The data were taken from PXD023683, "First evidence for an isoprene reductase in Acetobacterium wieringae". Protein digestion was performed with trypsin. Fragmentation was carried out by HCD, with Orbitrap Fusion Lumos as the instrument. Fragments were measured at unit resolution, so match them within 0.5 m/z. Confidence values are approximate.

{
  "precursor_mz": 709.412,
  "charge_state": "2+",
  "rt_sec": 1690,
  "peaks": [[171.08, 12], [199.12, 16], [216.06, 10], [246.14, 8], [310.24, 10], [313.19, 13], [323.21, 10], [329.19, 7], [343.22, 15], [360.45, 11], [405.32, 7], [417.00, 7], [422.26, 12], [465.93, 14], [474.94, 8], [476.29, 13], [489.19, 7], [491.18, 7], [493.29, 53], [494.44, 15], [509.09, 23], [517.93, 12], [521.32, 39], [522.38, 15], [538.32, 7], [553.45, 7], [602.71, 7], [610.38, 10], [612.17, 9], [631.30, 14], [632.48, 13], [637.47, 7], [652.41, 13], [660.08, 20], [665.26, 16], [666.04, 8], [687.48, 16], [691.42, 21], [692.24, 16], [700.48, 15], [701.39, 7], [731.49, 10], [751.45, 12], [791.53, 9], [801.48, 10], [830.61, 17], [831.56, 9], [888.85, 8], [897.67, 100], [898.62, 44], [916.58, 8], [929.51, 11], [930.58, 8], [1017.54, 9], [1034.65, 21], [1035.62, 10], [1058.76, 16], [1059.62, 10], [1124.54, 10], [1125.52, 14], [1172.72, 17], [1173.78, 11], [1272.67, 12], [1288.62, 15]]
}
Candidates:
#1 VVNAHPIVVENVK, 99%
Calculated mass: 1416.8089 Da
Explained intensity: 58%
Bonds covered: 10 of 12
Neutral mass: 1416.809 Da
Residues whose order the peaks leave open: P6-I7, V12-K13
Annotation: 897.67 -> y8, 493.29 -> a5, 898.62 -> y8 13C, 521.32 -> b5, 1034.65 -> y9, 660.08 -> y12++, 830.61 -> b8, 1172.72 -> b11, 199.12 -> b2, 687.48 -> y6, 1058.76 -> b10, 700.48 -> precursor-H2O++, 522.38 -> b5 13C, 343.22 -> y3-NH3, 313.19 -> b3, 171.08 -> a2, 517.93 -> y9++, 1173.78 -> b11 13C, 929.51 -> b9, 360.45 -> y3, 1035.62 -> y9 13C, 731.49 -> b7, 1059.62 -> b10 13C, 610.38 -> y11++, 831.56 -> b8 13C, 246.14 -> y2, 553.45 -> y10++, 489.19 -> y4